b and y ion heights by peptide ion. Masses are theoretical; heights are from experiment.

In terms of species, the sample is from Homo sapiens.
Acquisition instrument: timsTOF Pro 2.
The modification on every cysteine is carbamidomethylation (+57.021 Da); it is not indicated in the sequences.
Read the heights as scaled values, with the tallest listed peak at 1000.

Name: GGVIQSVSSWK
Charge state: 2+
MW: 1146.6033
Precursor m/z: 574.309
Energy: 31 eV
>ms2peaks
[507.256, 1000] = y4
[420.224, 911] = y3
[821.415, 873] = y7
[327.203, 771] = b4
[542.293, 764] = b6
[693.357, 764] = y6
[606.325, 637] = y5
[934.499, 554] = y8
//

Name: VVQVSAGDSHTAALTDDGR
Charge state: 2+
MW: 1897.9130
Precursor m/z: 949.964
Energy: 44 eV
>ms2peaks
[584.340, 1000] = b6
[756.389, 993] = b8
[232.140, 888] = y2
[676.326, 839] = y6
[1143.539, 748] = y11
[919.448, 713] = y9
[1315.587, 671] = y13
[1152.564, 657] = b12
[1667.787, 650] = b17
[426.271, 636] = b4
[747.363, 629] = y7
[1336.686, 629] = b14
[818.400, 615] = y8
[563.242, 560] = y5
[980.480, 503] = b10
[1223.601, 497] = b13
[1473.656, 476] = y15
[1386.624, 434] = y14
[1258.566, 371] = y12
[462.194, 336] = y4
[513.303, 301] = b5
[1056.507, 189] = y10
[1081.527, 168] = b11
//

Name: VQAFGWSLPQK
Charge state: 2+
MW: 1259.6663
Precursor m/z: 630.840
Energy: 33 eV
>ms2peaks
[1033.547, 1000] = y9
[815.441, 524] = y7
[446.240, 515] = b4
[572.340, 500] = y5
[962.509, 408] = y8
[228.134, 403] = b2
[758.420, 330] = y6
[1161.605, 315] = y10
[1114.568, 286] = b10
[299.171, 214] = b3
[372.224, 53] = y3
//

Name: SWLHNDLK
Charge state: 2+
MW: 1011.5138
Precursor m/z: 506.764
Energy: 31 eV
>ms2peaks
[739.410, 1000] = y6
[753.331, 491] = b6
[260.197, 449] = y2
[489.267, 434] = y4
[524.262, 391] = b4
[387.203, 386] = b3
[626.326, 281] = y5
[638.305, 253] = b5
[274.119, 238] = b2
[866.416, 211] = b7
[925.489, 98] = y7
//

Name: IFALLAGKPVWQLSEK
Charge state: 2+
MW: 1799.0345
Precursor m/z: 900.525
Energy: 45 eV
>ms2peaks
[445.281, 1000] = b4
[332.197, 709] = b3
[986.531, 691] = y8
[363.187, 636] = y3
[790.409, 525] = y6
[476.271, 521] = y4
[1355.768, 516] = y12
[814.519, 498] = b8
[558.365, 479] = b5
[1114.625, 479] = y9
[629.402, 456] = b6
[604.330, 447] = y5
[1010.640, 277] = b10
[1242.684, 240] = y11
[261.160, 235] = b2
[1171.647, 235] = y10
[1524.894, 235] = b14
[1324.778, 207] = b12
[686.424, 189] = b7
[1539.889, 161] = y14
//

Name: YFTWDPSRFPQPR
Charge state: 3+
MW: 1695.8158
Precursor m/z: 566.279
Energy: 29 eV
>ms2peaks
[693.849, 1000] = y11 2+
[767.383, 332] = y12 2+
[492.772, 314] = y8 2+
[643.325, 237] = y10 2+
[311.139, 235] = b2
[550.286, 194] = y9 2+
[713.333, 152] = b11 2+
[497.283, 147] = y4
[713.293, 136] = b5
//

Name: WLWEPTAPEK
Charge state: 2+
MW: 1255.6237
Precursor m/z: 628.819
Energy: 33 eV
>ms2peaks
[642.346, 1000] = y6
[957.468, 667] = y8
[300.171, 623] = b2
[771.388, 614] = y7
[276.155, 575] = y2
[444.245, 557] = y4
[615.293, 535] = b4
[373.208, 417] = y3
[884.430, 395] = b7
[486.250, 338] = b3
[1070.552, 316] = y9
[545.293, 312] = y5
[1110.526, 303] = b9
//

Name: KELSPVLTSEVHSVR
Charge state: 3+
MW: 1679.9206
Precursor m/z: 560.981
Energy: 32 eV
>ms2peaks
[498.278, 1000] = y4
[407.214, 899] = y7 2+
[726.389, 834] = y6
[555.314, 749] = b5
[914.469, 648] = y8
[597.347, 620] = y5
[712.399, 611] = y13 2+
[813.421, 607] = y7
[1027.553, 534] = y9
[458.261, 502] = b4
[1223.674, 470] = y11
[1126.621, 466] = y10
[654.382, 433] = b6
[612.341, 421] = y11 2+
[1183.657, 417] = b11
[457.738, 401] = y8 2+
[371.229, 389] = b3
[1084.589, 385] = b10
[767.466, 344] = b7
//

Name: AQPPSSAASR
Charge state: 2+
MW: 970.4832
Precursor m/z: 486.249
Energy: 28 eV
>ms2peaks
[675.342, 1000] = y7
[772.395, 587] = y8
[578.289, 426] = y6
[333.188, 408] = y3
[491.257, 345] = y5
[404.225, 301] = y4
//

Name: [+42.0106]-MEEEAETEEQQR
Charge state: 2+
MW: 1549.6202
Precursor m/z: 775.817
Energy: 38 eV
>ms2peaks
[990.449, 1000] = y8
[560.279, 950] = y4
[632.223, 705] = b5
[1248.534, 629] = y10
[790.369, 503] = y6
[689.321, 409] = y5
[919.412, 176] = y7
[1119.491, 63] = y9
//

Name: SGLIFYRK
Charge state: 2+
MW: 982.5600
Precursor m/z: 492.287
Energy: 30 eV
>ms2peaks
[613.346, 1000] = y4
[726.430, 386] = y5
[371.229, 178] = b4
[258.145, 168] = b3
[466.277, 149] = y3
[896.535, 135] = y7
[839.514, 133] = y6
//

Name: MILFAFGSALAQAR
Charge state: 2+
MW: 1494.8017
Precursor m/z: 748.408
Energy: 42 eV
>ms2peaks
[773.426, 1000] = y8
[991.532, 565] = y10
[716.405, 526] = y7
[1138.600, 520] = y11
[920.495, 505] = y9
[1251.684, 473] = y12
[576.321, 435] = b5
[358.216, 403] = b3
[629.373, 396] = y6
[245.132, 332] = b2
[558.336, 332] = y5
[938.480, 318] = b9
[505.284, 216] = b4
//

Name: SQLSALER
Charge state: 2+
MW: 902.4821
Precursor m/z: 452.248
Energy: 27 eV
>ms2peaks
[216.098, 1000] = b2
[688.399, 632] = y6
[417.246, 613] = y3
[816.457, 554] = y7
[600.335, 520] = b6
[575.315, 476] = y5
//

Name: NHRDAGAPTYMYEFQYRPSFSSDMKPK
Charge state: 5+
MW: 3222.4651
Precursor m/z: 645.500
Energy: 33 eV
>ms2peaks
[722.333, 1000] = b7
[689.304, 763] = b12 2+
[721.858, 756] = y12 2+
[460.720, 732] = b9 2+
[410.196, 722] = b8 2+
[542.252, 692] = b10 2+
[562.276, 679] = y10 2+
[923.943, 662] = y15 2+
[607.772, 545] = b11 2+
[1005.475, 485] = y16 2+
[859.422, 482] = y14 2+
[785.888, 448] = y13 2+
[244.166, 428] = y2
[361.670, 408] = b7 2+
[920.433, 385] = b9
[1070.995, 354] = y17 2+
[792.392, 341] = y7
[1214.537, 341] = b11
[705.360, 338] = y6
[262.122, 318] = b4 2+
[1216.547, 301] = b20 2+
[640.327, 278] = y11 2+
[1050.971, 264] = b17 2+
[651.296, 258] = b6
[618.328, 237] = y5
[503.301, 207] = y4
[1083.497, 147] = b10
//